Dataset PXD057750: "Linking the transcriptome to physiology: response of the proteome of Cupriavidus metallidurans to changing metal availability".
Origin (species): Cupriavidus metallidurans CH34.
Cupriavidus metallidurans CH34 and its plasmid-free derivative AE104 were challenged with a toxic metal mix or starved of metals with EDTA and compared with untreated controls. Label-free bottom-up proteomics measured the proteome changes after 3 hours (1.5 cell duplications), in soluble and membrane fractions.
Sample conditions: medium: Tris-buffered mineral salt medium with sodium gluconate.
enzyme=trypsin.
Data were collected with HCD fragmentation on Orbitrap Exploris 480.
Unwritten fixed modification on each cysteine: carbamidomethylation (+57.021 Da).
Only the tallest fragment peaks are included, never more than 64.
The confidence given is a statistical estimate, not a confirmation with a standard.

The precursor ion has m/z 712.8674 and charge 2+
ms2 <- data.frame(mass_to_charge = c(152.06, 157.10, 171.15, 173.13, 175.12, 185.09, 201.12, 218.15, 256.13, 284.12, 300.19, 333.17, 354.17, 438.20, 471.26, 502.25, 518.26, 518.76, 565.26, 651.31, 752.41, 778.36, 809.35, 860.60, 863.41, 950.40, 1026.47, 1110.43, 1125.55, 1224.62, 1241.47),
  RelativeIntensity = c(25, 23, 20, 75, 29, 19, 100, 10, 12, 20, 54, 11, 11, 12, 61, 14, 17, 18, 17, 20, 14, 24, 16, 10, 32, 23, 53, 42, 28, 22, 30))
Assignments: y2 +AK at 218.15 | y8 at 863.41 | y9 +Y at 1026.47 | y10 +V at 1125.55 | y11 +V at 1224.62 | b2 +TV at 201.12 | b3 +V at 300.19 | a2 at 173.13
Sequence: TVVVYSEADKDAK
Reliability: 90%
Precursor mass error: +0.5 ppm | Explained intensity: 43% | Cleavages seen: 5 of 12 | Protein: Biotin carboxylase (accC, Q1LIT9) | Protein positions: 50-62 | Organism: Cupriavidus metallidurans | Observed mass: 1423.720 Da | Residues whose order the peaks leave open: T1-V2, S6-D11, A12-K13